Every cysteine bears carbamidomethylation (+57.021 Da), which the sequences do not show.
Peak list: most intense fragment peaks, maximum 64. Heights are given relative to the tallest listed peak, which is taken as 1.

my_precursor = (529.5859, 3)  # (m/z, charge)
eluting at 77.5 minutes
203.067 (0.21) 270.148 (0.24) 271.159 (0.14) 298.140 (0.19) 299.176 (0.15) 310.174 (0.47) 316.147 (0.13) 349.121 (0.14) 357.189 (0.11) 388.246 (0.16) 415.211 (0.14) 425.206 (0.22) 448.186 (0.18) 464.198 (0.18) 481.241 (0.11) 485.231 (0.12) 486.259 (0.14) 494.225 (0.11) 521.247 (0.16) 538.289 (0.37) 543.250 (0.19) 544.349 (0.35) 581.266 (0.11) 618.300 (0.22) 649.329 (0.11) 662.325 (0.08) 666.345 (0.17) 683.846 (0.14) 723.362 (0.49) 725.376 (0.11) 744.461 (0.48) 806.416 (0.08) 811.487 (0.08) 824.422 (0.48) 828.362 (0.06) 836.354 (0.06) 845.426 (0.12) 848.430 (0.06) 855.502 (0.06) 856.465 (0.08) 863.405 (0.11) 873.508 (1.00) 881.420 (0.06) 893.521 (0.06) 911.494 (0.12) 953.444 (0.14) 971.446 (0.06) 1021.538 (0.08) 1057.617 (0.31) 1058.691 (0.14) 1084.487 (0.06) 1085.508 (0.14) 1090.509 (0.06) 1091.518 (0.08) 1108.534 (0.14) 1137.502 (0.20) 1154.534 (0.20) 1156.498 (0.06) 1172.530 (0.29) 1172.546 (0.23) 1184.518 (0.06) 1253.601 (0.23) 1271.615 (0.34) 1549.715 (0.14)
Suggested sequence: DSIVSNM(ox)TGQLDYK
Match probability: 99%
Calculated mass: 1585.7294 Da
Intensity explained: 45%
Cleavages seen: 11 of 13
Precursor neutral mass: 1585.736 Da
Annotated peaks:
310.174,y2
425.206,y3
538.289,y4
666.345,y5
723.362,y6
824.422,y7
971.446,y8
1085.508,y9
543.250,y9^2+
1172.530,y10
1271.615,y11
203.067,b2
316.147,b3
415.211,b4
649.329,y5-NH3
806.416,y7-H2O
953.444,y8-H2O
1108.534,y10-CH4SO
1154.534,y10-H2O
1253.601,y11-H2O
683.846,y12-H2O^2+
298.140,b3-H2O
448.186,internal VSNM(ox)

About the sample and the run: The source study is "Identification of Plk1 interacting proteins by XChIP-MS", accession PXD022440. Sample organism: Xenopus laevis. The sample: material: chromatin immunoprecipitate from sperm nuclei replicated in egg extract; extract: formaldehyde cross-linked chromatin immunoprecipitation, in-gel tryptic digest. The sample was digested using trypsin. Note that the instrument was TripleTOF 4600.